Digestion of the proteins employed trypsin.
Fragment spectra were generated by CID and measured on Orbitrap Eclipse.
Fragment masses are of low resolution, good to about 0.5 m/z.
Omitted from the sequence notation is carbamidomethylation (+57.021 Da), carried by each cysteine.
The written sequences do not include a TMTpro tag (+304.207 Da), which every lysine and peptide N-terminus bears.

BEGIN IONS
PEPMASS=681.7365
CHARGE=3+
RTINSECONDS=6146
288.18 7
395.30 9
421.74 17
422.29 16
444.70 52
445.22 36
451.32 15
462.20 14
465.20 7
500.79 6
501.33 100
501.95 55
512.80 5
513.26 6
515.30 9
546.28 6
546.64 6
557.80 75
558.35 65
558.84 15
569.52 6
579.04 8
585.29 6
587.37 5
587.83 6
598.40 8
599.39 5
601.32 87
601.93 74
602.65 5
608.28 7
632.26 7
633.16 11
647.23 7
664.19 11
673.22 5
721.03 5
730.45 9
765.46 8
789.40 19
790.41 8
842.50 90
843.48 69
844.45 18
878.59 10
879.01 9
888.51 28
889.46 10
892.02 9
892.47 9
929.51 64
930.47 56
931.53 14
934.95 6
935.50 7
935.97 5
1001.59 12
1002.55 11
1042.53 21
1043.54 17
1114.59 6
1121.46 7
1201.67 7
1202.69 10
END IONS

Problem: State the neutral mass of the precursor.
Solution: 2042.188 Da, calculated as (m/z − 1.00728) × 3.

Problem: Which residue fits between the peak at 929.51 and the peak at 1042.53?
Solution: The observed gap, 113.02, agrees with the residue mass of leucine or isoleucine (L/I), 113.08.

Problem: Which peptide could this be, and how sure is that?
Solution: ALGQDVLLSPMVNLIR
Estimated confidence: 0.99

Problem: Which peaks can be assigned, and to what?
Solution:
  501.33 b_7²⁺
  842.50 y_7
  601.32 b_9²⁺
  557.80 b_8²⁺
  929.51 y_8
  888.51 b_6
  1042.53 y_9
  789.40 b_5
  421.74 y_7²⁺
  1001.59 b_7
  889.46 b_6 iso1
  878.59 b_14²⁺
  515.30 y_4
  395.30 b_5²⁺
  790.41 b_5 iso1
  288.18 y_2
  465.20 y_8²⁺
  1201.67 b_9
  1114.59 b_8
  934.95 b_15²⁺
  569.52 y_10-H2O²⁺
  546.28 b_3
  512.80 y_9-H2O²⁺

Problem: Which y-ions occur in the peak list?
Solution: y2, y4, y7, y8 and y9.

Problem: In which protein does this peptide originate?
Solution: Beta-glucosidase (KY5_1020c, A0A291Q3E8), residues 136 to 151.

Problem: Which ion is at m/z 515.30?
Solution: That's y_4 at m/z 515.30, in other words the last 4 residues (NLIR), charge 1+.